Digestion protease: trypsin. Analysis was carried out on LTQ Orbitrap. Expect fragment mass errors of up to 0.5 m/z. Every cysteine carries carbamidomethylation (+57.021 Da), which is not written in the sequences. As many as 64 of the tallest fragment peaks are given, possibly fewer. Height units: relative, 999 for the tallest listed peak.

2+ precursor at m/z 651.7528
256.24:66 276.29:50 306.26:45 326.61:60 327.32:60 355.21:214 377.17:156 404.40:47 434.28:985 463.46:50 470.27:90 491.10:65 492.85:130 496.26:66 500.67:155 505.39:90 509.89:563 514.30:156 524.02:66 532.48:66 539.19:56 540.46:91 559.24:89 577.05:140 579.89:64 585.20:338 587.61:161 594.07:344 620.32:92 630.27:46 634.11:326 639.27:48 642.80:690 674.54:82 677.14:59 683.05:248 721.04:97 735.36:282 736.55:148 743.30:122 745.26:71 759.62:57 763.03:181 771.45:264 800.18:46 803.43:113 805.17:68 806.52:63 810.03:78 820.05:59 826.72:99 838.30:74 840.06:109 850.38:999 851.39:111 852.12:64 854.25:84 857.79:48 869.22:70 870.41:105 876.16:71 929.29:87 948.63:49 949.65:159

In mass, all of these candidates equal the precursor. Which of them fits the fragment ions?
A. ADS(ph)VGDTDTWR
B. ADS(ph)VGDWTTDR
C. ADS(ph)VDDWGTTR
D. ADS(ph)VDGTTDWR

C

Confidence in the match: 99%
Assigned peaks: 256.24 b3-H3PO4, 276.29 y2, 355.21 b4-H3PO4, 377.17 y3, 434.28 y4, 470.27 b5-H3PO4, 509.89 y9-H3PO4^2+, 585.20 b6-H3PO4, 620.32 y5, 642.80 precursor-H2O^2+, 735.36 y6, 736.55 y6 M+1, 850.38 y7, 851.39 y7 M+1, 869.22 b7, 929.29 b9-H3PO4